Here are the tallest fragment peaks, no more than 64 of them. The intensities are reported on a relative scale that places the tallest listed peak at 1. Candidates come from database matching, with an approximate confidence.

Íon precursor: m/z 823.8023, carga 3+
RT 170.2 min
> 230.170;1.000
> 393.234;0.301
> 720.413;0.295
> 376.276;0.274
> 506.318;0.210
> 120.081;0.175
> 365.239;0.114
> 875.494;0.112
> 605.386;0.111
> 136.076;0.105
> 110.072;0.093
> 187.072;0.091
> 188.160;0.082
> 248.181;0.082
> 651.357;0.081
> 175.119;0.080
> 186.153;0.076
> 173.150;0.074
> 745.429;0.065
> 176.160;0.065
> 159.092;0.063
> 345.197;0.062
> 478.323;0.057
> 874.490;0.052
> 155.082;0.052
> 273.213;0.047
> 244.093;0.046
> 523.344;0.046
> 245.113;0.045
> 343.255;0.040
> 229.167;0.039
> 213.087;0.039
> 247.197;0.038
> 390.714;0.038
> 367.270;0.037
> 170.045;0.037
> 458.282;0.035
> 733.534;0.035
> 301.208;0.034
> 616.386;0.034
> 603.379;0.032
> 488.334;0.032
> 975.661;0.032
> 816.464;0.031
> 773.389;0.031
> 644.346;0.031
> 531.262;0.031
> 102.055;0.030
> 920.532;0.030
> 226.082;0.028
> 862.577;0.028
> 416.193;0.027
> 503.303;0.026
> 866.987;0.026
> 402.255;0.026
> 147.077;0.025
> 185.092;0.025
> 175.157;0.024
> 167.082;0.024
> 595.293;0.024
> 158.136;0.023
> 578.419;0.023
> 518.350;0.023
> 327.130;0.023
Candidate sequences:
1. [TMT6plex]-YLVDPGFNETELEK[TMT6plex]K[TMT6plex] 99%
Mods: a TMT 6/10/11-plex tag on the N-terminus, a TMT 6/10/11-plex tag on K14 and a TMT 6/10/11-plex tag on K15
Chemical formula: C105[13C]12H184N21[15N]3O33
Monoisotopic mass: 2468.3771 Da
Mass error: +3.2 ppm
Explained intensity: 65%
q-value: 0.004
Protein match: Ribosomal protein S6 (rps6, Q4G374)
Position in protein: 12-26
Species: Emiliania huxleyi
Measured neutral mass: 2468.385 Da
Specificity: one end was not made by the enzyme
Peaks accounted for:
mz,ion
102.055,imm. E
120.081,imm. F
136.076,imm. Y
155.082,internal-PG
185.092,internal-DP-CO
213.087,internal-DP
226.082,internal-NE-H2O
230.170,whole tag
244.093,internal-NE
365.239,a1
367.270,y2++
376.276,y1
393.234,b1
416.193,internal-PGFN
478.323,a2
488.334,y4++
506.318,b2
603.379,y6++
605.386,b3
720.413,b4
733.534,y2
862.577,y3
866.987,y11-NH3++
874.490,b6
875.494,y11++
975.661,y4

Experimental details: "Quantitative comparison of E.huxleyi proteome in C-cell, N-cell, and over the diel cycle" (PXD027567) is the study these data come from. Organism(s): Emiliania huxleyi. The digest was prepared with trypsin. The fragmentation method was HCD, and the measurements were made on Q Exactive HF.